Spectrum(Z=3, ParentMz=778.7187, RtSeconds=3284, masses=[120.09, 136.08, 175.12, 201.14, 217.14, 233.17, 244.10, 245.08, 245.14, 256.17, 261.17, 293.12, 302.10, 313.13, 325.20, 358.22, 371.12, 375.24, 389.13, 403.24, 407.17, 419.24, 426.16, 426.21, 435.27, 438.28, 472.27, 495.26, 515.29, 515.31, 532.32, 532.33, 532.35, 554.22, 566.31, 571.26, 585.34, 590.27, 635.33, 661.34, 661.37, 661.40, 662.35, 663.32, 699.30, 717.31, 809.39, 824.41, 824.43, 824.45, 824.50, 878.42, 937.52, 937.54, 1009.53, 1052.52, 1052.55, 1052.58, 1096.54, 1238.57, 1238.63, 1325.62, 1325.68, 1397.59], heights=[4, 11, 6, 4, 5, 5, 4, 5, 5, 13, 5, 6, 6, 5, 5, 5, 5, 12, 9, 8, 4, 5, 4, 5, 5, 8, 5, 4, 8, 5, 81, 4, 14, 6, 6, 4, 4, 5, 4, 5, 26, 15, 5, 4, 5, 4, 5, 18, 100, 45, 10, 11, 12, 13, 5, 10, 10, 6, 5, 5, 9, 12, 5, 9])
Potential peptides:
* AALFYDQSLSGEDIYEPFLR, probability 99%
Mods: none; Molecular formula: C108H156N24O34; Monoisotopic mass: 2333.1216 Da; Backbone bonds with an ion: 13 of 19; Measured neutral mass: 2333.134 Da
Identified fragments:
  136.08 immonium Y
  175.12 y1+
  244.10 internal-DQ
  245.08 internal-ED
  256.17 b3+
  261.17 internal-LF
  293.12 internal-YE
  302.10 internal-GED
  375.24 a4+
  389.13 internal-SGED
  403.24 b4+
  435.27 y3+
  495.26 internal-ALFY
  515.31 y4-NH3+
  532.32 y4+
  554.22 internal-FYDQ
  566.31 b5+
  661.37 y5+
  663.32 y11++
  809.39 b7+
  824.43 y6+
  878.42 b8-H2O+
  937.52 y7+
  1009.53 b9+
  1052.55 y8+
  1096.54 b10+
  1238.63 y10+
  1325.62 y11+
  1397.59 b13+

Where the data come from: Species listed for the study: Arabidopsis thaliana and Zea mays. The study compares the proteomes of ER and Golgi membranes isolated by flotation centrifugation from etiolated maize coleoptiles and young Arabidopsis leaves, focusing on cell wall synthesis enzymes. Maize Golgi membranes were further separated by free-flow electrophoresis into fractions to examine how the proteins are distributed across them. Enzymatic digestion was performed using trypsin. The data come from TripleTOF 5600.